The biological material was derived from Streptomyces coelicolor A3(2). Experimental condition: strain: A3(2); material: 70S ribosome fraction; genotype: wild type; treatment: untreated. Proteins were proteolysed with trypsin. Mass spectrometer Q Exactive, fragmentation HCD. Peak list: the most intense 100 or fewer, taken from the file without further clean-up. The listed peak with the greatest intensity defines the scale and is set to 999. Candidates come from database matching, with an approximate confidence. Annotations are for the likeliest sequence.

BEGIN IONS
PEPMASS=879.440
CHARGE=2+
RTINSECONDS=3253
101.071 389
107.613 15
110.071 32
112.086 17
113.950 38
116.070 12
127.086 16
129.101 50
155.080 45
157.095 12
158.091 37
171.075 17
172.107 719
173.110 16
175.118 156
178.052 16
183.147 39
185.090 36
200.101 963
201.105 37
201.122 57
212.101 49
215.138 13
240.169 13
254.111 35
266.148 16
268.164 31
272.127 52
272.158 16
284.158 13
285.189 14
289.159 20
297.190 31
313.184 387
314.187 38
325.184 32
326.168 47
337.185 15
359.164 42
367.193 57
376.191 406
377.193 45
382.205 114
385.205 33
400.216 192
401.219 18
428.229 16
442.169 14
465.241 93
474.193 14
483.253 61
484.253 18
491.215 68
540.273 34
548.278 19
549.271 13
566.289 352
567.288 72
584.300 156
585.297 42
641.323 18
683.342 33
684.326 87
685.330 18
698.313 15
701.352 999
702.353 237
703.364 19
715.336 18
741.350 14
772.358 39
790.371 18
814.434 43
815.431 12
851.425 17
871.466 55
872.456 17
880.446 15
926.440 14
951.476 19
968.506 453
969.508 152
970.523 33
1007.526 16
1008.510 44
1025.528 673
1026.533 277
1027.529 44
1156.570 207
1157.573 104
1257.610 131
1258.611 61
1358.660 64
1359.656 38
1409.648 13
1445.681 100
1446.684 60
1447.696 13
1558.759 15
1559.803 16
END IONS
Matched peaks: 175.118 y1 +R | 289.159 y2 +N | 376.191 y3 +S | 491.215 y4 +D | 701.352 y6 +PL | 814.434 y7 +I | 968.506 y9 +PG | 1025.528 y10 +G | 1156.570 y11 +M | 1257.610 y12 +T | 1358.660 y13 +T | 1445.681 y14 +S | 200.101 b2 +(+57.02)-AA | 313.184 b3 +L | 400.216 b4 +S | 790.371 b8 | 158.091 y1-NH3 | 359.164 y3-NH3 | 474.193 y4-NH3 | 683.342 y6-H2O | 684.326 y6-NH3 | 951.476 y9-NH3 | 1007.526 y10-H2O | 1008.510 y10-NH3 | 382.205 b4-H2O | 483.253 b5-H2O | 584.300 b6-H2O | 715.336 b7-H2O | 772.358 b8-H2O | 926.440 b10-H2O | 101.071 a1 | 172.107 a2 | 285.189 a3 | 127.086 int GP-CO | 155.080 int GP | 201.122 int LS | 212.101 int GPG | 268.164 int PGI | 272.158 int ALS | 325.184 int GPGI | 326.168 int PLD | 112.086 immonium R-NH3 | 173.110 a2 M+1 | 201.105 b2 M+1 | 314.187 b3 M+1 | 377.193 y3 M+1 | 401.219 b4 M+1 | 484.253 b5-H2O M+1 | 685.330 y6-NH3 M+1 | 702.353 y6 M+1 | 815.431 y7 M+1 | 969.508 y9 M+1 | 1026.533 y10 M+1 | 1027.529 y10 M+2 | 1157.573 y11 M+1 | 1258.611 y12 M+1 | 1359.656 y13 M+1 | 1446.684 y14 M+1 | 1447.696 y14 M+2
Peptide: (+57.02)-AALSTTMGPGIPLDSNR
Confidence: medium
Precursor neutral mass: 1756.865 Da